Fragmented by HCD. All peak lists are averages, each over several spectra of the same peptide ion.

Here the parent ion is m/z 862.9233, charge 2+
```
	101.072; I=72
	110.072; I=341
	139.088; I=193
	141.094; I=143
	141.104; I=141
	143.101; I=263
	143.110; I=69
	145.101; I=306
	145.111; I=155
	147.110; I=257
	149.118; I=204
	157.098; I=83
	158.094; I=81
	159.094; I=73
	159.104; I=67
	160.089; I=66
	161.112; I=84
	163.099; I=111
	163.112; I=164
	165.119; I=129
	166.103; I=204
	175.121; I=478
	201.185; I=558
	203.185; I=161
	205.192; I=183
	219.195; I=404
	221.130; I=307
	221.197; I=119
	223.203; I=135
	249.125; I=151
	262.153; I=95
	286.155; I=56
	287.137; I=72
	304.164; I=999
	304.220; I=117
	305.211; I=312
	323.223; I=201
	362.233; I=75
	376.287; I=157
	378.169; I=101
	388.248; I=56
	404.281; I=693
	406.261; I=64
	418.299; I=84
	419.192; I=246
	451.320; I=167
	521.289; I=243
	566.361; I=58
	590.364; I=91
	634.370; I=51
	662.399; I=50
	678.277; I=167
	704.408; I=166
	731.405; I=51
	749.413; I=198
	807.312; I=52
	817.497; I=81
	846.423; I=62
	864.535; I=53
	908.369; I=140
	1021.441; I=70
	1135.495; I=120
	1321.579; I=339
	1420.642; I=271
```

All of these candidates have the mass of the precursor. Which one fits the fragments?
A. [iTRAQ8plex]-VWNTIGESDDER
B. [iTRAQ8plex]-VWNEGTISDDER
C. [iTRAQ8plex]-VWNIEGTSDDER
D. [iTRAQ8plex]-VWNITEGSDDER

D fits best. Matched b and y ions: 10 for A, 9 for B, 11 for C and 13 for D.

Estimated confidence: 99%
Ions assigned: y1-NH3 at 158.094; imm(W) at 159.094; y1 at 175.121; y2-H2O at 286.155; y2-NH3 at 287.137; y2 at 304.164; cleaved tag at 305.211; a1 at 376.287; b1 at 404.281; y3 at 419.192; b2 at 590.364; y6 at 678.277; b3 at 704.408; y7 at 807.312; b4 at 817.497; y8 at 908.369; y9 at 1021.441; y10 at 1135.495; y11 at 1321.579